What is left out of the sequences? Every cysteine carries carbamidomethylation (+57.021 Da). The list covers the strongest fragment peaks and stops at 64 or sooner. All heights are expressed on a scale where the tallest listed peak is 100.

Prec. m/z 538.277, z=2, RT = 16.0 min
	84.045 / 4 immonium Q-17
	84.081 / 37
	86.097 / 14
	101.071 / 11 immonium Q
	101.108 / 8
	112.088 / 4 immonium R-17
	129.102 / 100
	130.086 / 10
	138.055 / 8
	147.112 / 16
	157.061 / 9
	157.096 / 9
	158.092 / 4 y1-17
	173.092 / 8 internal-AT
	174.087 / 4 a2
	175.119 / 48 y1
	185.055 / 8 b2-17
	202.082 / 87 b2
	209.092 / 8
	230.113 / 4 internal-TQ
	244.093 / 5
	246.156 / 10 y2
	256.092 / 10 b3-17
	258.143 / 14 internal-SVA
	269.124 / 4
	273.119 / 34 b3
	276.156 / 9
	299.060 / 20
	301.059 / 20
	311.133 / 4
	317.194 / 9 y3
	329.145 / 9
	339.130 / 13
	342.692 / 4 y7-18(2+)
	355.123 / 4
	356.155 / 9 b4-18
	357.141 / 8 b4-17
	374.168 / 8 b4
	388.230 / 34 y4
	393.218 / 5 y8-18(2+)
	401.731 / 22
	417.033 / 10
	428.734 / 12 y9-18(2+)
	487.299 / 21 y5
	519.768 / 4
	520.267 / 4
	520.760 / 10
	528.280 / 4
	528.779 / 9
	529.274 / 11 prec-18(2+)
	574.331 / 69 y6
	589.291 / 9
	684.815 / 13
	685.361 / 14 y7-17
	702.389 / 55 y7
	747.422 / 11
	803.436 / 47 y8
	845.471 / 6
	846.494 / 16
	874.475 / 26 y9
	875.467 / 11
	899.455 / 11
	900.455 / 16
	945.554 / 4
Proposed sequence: SNATQSVAAAR (confident, 99%)
Molecular formula: C42H74N16O17; Theoretical neutral mass: 1074.5418 Da; Intensity explained: 56%; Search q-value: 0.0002; Precursor neutral mass: 1074.539 Da

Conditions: The digestion used trypsin.